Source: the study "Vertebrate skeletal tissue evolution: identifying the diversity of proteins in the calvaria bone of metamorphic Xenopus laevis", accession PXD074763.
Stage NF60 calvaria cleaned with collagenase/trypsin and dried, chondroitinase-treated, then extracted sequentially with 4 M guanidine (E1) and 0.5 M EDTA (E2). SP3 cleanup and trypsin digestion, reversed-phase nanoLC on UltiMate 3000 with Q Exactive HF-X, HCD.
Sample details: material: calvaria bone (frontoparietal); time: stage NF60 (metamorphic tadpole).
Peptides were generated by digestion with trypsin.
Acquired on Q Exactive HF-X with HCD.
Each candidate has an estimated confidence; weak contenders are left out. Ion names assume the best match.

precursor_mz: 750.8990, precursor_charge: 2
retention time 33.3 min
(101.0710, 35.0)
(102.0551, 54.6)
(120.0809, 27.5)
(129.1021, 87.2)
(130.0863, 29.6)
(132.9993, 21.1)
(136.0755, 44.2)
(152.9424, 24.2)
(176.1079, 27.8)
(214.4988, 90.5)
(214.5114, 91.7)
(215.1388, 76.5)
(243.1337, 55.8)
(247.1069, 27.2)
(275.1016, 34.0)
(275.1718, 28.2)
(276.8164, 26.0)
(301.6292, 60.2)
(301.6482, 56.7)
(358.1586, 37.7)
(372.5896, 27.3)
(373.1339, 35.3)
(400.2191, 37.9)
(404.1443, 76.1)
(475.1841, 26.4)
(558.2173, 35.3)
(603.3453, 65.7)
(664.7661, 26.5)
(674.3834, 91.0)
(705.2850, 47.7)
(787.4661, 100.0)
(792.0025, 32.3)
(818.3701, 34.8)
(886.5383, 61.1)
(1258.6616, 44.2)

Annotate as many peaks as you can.
101.0710: imm(Q); 102.0551: imm(E); 129.1021: y1-H2O; 130.0863: y1-NH3; 215.1388: a2; 243.1337: b2; 275.1718: y2; 358.1586: b3; 373.1339: internal DEQ; 400.2191: internal LASQ; 603.3453: y5; 674.3834: y6; 787.4661: y7; 886.5383: y8; 1258.6616: y11

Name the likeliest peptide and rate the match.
{"IEDEQVLASQLQK": 0.99}

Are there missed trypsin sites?
No site was missed.

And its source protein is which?
Myosin-4 (LOC108701197, A0A8J1LVG6), residues 1095 to 1107; number of other genes with the same peptide: 1.

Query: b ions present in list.
b2 and b3.

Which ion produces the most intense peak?
That peak, m/z 787.4661, is y7: the last 7 residues (LASQLQK), charge 1+.